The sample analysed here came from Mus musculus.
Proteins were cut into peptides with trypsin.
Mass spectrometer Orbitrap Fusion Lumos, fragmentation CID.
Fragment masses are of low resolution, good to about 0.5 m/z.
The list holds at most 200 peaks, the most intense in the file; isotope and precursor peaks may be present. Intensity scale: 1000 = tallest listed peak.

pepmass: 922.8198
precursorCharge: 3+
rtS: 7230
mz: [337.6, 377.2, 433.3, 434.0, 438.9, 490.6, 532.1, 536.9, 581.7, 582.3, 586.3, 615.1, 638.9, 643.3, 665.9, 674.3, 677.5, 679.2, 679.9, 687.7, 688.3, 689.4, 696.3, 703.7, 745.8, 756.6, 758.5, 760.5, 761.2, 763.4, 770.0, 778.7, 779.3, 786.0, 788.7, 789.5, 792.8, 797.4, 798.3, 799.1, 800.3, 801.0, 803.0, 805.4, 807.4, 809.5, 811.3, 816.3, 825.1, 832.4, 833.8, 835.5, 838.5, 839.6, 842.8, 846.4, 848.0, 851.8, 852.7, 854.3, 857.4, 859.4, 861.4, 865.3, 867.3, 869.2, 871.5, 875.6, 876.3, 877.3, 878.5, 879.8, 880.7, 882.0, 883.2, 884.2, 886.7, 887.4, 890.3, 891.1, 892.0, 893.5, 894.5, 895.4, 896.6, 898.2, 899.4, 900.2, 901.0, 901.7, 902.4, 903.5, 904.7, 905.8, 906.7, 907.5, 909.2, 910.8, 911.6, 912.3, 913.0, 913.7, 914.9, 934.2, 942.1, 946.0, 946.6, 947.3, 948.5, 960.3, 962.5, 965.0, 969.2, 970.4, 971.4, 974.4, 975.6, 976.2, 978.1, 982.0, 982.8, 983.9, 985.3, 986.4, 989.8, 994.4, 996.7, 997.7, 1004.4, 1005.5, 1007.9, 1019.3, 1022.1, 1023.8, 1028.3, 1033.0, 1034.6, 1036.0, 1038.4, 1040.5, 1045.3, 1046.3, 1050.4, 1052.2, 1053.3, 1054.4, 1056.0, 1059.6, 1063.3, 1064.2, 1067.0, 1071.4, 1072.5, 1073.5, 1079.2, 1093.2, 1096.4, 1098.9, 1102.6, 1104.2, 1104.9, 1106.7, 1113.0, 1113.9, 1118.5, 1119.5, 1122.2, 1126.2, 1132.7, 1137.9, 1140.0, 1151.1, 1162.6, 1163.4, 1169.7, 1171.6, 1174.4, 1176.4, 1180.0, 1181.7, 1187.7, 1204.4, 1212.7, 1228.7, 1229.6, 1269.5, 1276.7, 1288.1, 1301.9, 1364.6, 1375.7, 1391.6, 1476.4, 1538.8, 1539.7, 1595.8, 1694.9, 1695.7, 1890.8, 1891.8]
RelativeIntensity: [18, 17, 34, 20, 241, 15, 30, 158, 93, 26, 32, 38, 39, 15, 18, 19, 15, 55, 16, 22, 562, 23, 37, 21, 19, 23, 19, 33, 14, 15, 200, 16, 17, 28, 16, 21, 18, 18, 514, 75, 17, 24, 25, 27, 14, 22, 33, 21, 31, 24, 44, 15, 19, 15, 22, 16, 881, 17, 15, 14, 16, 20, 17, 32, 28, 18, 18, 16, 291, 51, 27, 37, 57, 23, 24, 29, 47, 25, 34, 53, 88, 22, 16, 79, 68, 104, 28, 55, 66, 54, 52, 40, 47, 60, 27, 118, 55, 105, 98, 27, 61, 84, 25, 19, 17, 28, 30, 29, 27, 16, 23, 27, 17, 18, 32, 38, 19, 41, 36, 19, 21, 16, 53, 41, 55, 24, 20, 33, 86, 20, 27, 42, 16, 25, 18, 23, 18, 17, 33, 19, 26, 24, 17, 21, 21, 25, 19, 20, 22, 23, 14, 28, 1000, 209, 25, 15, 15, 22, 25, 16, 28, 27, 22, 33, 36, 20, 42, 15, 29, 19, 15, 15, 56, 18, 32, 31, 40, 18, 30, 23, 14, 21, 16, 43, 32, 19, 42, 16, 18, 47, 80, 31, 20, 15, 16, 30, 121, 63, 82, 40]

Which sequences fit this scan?
[TMT6plex]-SLDFLEEVNVYGVPVPGC[Carbamidomethyl]EGK[TMT6plex]
Confidence in the match: almost certain, 99%
Also possible: none in contention

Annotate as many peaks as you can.
- y8, 1072.5
- b13^2, 848.0
- b10^2, 688.3
- b12^2, 798.3
- y6, 876.3
- y6^2, 438.9
- y8+i, 1073.5
- b11^2, 770.0
- y8^2, 536.9
- b13, 1694.9
- b8^2, 581.7
- b15, 1890.8
- b10, 1375.7
- b13+i, 1695.7
- b8, 1162.6
- y6+i, 877.3
- y10, 1228.7
- b15+i, 1891.8
- y11^2, 696.3
- y2, 433.3
- y10+i, 1229.6
- y11, 1391.6
- y9, 1171.6
- b12, 1595.8
- b5, 805.4
- y13^2, 803.0
- b8+i, 1163.4

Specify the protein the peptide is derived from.
Long-chain fatty acid transport protein 5 (Slc27a5, Q4LDG0), residues 572 to 592.

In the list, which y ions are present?
y2, y6, y8, y9, y10, y11 and y13.